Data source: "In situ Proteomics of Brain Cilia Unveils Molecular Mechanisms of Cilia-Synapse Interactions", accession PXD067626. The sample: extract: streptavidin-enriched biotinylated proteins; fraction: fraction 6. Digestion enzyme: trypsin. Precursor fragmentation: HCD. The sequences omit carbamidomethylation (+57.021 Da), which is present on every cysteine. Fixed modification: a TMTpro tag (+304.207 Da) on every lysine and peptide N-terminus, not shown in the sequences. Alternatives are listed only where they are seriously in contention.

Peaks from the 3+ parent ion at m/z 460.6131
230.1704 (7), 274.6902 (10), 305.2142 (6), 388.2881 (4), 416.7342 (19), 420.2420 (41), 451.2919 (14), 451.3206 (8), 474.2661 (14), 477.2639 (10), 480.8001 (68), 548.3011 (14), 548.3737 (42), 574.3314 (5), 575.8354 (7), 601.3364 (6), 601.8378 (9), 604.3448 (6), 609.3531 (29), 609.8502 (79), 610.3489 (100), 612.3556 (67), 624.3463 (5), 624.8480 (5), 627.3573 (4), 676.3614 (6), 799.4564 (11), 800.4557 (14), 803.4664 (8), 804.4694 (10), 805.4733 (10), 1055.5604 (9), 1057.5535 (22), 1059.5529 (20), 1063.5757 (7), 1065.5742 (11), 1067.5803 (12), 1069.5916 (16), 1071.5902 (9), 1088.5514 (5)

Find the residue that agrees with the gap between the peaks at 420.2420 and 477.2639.
Difference 57.0219, in line with glycine (G) (residue mass 57.0215).

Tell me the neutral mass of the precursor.
The expression (m/z − 1.00728) × 3 evaluates to 1378.817 Da.

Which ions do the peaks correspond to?
480.8001 y6^2, 548.3737 y2, 420.2420 b1, 416.7342 b5^2, 548.3011 b3, 274.6902 y2^2, 477.2639 b2, 451.3206 y1, 305.2142 whole tag, 676.3614 b4

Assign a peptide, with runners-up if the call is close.
N[+0.9840]GAQRPK, 99%

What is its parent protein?
Metabotropic glutamate receptor 3 (Grm3, Q9QYS2), residues 675 to 681.